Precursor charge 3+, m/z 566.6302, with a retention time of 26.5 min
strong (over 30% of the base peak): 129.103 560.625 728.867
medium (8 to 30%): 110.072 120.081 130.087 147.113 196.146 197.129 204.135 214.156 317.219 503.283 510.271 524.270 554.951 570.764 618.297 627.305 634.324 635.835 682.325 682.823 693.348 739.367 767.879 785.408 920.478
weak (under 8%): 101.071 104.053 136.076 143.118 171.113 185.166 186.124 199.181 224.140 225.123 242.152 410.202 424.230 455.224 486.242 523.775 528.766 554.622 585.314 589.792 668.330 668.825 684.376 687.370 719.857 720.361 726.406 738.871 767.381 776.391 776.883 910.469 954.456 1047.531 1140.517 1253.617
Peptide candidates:
1. QLADTLREHMGELGK | secure, 99%
Elemental formula: C71H120N22O24S
Monoisotopic mass: 1696.8567 Da
Intensity explained: 75%
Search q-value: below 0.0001
Protein match: Methyl-accepting chemotaxis protein (DVU_1869, Q72AX1)
Taxon: Nitratidesulfovibrio vulgaris
Measured neutral mass: 1696.869 Da
Order taken from the database: R7-H9, G11-E12
Interpreted peaks:
  147.113 y1
  204.135 y2
  317.219 y3
  503.283 y5
  634.324 y6
  528.766 y9 2+
  585.314 y10 2+
  635.835 y11 2+
  693.348 y12 2+
  728.867 y13 2+
  785.408 y14 2+
  242.152 b2
  776.391 b14 2+
  129.103 y1-H2O
  130.087 y1-NH3
  186.124 y2-H2O
  719.857 y13-H2O 2+
  720.361 y13-NH3 2+
  224.140 b2-H2O
  225.123 b2-NH3
  410.202 b4-H2O
  910.469 b8-NH3
  1047.531 b9-NH3
  523.775 b9-H2O 2+
  524.270 b9-NH3 2+
  589.792 b10-NH3 2+
  618.297 b11-NH3 2+
  682.325 b12-H2O 2+
  682.823 b12-NH3 2+
  738.871 b13-H2O 2+
  739.367 b13-NH3 2+
  767.381 b14-H2O 2+
  767.879 b14-NH3 2+
  101.071 a1
  214.156 a2
  560.625 precursor-H2O 3+
  143.118 int LG-CO
  171.113 int LG
  104.053 immonium M
  110.072 immonium H

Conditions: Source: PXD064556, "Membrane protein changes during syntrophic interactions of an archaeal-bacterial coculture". The study's record names Nitratidesulfovibrio vulgaris str. Hildenborough and Methanococcus maripaludis S2. The sample: material: whole cells; medium: CCMA medium, anaerobic, 37 °C; time: stationary phase. Enzymatic digestion was performed using trypsin. For these measurements the instrument was Orbitrap Exploris 480 and fragmentation was done by HCD.